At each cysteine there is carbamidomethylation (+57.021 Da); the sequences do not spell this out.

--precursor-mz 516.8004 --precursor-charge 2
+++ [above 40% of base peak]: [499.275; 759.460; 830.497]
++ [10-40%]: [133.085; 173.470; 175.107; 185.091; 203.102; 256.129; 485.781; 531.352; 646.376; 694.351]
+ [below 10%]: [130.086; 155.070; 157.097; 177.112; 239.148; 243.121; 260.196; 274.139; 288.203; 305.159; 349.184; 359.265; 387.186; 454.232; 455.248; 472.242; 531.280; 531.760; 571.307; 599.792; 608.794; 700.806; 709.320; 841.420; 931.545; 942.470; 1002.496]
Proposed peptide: TTALDTAVLK [0.99]
Matched intensity: 57%
Bond coverage: 7 of 9
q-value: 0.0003
From protein: Ubiquitin protease cofactor (nxt3, B6K0U8)
Protein's organism: Schizosaccharomyces japonicus
Neutral mass: 1031.586 Da
Peak annotations:
m/z 130.086: y1-NH3
m/z 175.107: a2
m/z 185.091: b2-H2O
m/z 203.102: b2
m/z 256.129: b3-H2O
m/z 260.196: y2
m/z 274.139: b3
m/z 359.265: y3
m/z 387.186: internal DTAV
m/z 531.352: y5
m/z 646.376: y6
m/z 759.460: y7
m/z 830.497: y8
m/z 931.545: y9

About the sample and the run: The sample was obtained from Schizosaccharomyces japonicus. The study asks which proteins stably or transiently associate with the nuclear poly(A)-binding protein Pab2 in fission yeast Schizosaccharomyces japonicus, as part of work on Pab2's role in centromeric heterochromatin. Biotinylated proteins from a strain expressing Pab2-TurboID were compared with those from the untagged parental strain. Cleaved with trypsin. How were the spectra acquired? On Orbitrap Fusion, using HCD.